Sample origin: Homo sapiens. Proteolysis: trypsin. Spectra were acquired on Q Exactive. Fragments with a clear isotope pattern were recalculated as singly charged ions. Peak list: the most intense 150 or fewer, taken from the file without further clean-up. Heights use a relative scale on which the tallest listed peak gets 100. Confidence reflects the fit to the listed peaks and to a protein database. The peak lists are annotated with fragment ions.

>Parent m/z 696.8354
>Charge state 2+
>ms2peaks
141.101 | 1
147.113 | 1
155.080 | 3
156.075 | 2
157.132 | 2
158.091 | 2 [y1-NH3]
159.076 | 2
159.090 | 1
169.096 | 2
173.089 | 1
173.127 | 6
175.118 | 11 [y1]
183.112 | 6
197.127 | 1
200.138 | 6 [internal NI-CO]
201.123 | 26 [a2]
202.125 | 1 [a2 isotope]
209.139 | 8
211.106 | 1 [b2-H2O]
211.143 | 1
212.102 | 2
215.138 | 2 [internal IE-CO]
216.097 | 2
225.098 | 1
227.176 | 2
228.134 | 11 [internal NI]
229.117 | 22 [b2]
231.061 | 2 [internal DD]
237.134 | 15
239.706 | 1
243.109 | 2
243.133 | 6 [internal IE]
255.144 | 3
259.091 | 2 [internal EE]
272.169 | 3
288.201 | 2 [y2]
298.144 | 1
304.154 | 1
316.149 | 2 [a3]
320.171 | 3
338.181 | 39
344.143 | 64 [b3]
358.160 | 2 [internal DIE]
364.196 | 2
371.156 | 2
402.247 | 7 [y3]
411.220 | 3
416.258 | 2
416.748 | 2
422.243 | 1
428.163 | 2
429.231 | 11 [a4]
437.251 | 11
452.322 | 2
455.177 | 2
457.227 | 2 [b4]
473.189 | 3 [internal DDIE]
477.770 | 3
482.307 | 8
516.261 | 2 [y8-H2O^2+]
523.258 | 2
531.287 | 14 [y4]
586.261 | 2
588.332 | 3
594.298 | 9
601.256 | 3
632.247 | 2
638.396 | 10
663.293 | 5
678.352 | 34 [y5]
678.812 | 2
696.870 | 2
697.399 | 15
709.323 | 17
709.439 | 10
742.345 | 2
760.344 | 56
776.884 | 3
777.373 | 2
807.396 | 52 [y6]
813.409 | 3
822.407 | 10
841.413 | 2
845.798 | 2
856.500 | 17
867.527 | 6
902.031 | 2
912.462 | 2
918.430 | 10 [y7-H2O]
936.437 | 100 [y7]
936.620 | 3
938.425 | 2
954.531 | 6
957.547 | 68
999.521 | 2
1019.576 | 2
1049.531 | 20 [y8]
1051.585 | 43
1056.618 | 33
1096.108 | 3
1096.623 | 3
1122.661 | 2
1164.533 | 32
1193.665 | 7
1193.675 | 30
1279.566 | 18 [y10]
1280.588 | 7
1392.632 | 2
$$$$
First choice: LDDIEEFENIR
Conf.: confident
Modifications: none | Monoisotopic mass: 1391.6569 Da | Source protein: Anaphase-promoting complex subunit CDC26 (CDC26, Q8NHZ8) | Neutral mass: 1391.656 Da | Residues whose order the peaks leave open: none